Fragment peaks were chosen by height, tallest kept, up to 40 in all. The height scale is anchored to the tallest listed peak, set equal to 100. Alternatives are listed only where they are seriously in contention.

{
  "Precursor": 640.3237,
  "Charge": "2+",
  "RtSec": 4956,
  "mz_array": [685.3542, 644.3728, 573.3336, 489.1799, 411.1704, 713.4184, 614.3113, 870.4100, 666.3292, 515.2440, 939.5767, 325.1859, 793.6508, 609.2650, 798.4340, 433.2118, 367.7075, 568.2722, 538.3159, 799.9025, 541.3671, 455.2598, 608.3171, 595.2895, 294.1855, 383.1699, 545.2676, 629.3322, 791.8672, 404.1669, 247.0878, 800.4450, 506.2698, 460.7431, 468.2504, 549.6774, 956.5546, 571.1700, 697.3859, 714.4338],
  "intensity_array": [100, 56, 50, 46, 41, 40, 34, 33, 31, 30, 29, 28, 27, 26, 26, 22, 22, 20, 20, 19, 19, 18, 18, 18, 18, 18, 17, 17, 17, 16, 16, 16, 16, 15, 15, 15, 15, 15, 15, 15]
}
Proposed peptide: ATDQVVALAC[Propionamide]AF
P(correct): 80%
Measured neutral mass: 1278.633 Da
Fragment ions:
mz,ion
685.3542,b7
411.1704,y3
614.3113,b6
666.3292,y6
515.2440,b5
798.4340,b8
595.2895,y5

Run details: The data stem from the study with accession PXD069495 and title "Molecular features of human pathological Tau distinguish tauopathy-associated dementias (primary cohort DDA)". The specimen is from Homo sapiens. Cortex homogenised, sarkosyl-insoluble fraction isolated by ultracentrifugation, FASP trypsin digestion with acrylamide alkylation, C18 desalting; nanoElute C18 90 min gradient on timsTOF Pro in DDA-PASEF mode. Proteins were proteolysed with trypsin. The mass spectrometer was timsTOF Pro.